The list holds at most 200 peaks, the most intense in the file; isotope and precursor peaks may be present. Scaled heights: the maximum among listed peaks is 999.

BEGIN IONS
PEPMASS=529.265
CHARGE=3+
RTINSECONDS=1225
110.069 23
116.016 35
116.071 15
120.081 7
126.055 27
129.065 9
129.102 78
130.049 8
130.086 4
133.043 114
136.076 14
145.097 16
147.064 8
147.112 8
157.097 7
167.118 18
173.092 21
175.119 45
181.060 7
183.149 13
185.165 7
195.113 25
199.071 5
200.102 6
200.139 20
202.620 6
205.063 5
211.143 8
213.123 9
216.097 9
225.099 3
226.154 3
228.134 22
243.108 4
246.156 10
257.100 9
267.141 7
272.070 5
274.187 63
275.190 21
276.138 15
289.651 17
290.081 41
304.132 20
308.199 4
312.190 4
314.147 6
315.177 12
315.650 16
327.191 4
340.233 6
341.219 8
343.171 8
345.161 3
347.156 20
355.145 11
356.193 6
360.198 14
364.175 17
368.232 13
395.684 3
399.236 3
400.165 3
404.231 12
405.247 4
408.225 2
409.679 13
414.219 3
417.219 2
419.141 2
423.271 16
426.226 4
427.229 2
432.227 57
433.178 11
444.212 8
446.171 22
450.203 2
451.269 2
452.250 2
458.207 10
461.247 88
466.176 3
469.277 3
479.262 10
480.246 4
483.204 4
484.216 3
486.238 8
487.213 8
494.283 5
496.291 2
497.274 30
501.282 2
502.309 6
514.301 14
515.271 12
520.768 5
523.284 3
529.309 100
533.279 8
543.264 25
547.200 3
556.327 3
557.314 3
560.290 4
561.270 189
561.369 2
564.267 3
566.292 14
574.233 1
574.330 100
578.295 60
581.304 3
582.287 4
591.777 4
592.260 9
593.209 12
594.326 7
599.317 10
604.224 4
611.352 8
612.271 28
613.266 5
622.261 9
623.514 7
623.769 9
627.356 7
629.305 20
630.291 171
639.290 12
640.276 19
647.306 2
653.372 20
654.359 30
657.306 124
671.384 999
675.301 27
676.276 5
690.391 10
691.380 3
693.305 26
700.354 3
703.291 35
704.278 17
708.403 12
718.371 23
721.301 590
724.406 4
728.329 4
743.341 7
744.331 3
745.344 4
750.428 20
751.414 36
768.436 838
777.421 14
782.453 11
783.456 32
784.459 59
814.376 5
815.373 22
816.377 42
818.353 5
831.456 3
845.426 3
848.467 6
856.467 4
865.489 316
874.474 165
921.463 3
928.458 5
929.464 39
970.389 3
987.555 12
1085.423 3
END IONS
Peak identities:
175.119,y1
246.156,y2
360.198,y3
461.247,y4
574.330,y5
671.384,y6
768.436,y7
865.489,y8
276.138,b2
432.227,b4
561.270,b5
721.301,b6
818.353,b7
409.679,b7²⁺
458.207,b8²⁺
343.171,y3-NH3
653.372,y6-H2O
654.359,y6-NH3
327.191,y6-H2O²⁺
750.428,y7-H2O
751.414,y7-NH3
848.467,y8-NH3
368.232,b4-CH4SO
414.219,b4-H2O
497.274,b5-CH4SO
543.264,b5-H2O
657.306,b6-CH4SO
703.291,b6-H2O
704.278,b6-NH3
404.231,a4
533.279,a5
693.305,a6
129.102,internal GV-CO
157.097,internal GV
167.118,internal PP-CO
183.149,internal PL-CO
195.113,internal PP
205.063,internal M[Oxidation]G
211.143,internal PL
216.097,internal TN
272.070,internal EC[Carbamidomethyl]-H2O
290.081,internal EC[Carbamidomethyl]
304.132,internal M[Oxidation]GV
308.199,internal PPL
312.190,internal PLT
355.145,internal C[Carbamidomethyl]PP
405.247,internal PPPL
433.178,internal M[Oxidation]GVE
446.171,internal GVEC[Carbamidomethyl]
523.284,internal PPLTN
594.326,internal PPLTNA
133.043,C(cam) immonium
Best match: KM[Oxidation]GVEC[Carbamidomethyl]PPPLTNAR
How sure: almost certain, 99%
PTMs: oxidation on M2 and carbamidomethylation on C6 | Explained intensity: 71% | Backbone bonds with an ion: 11 of 13 | Organism: Sordaria macrospora

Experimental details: The sample analysed here came from Sordaria macrospora. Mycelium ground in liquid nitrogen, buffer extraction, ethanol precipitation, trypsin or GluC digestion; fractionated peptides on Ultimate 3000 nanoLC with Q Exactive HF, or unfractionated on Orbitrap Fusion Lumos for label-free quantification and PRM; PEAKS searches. Proteins were proteolysed with trypsin.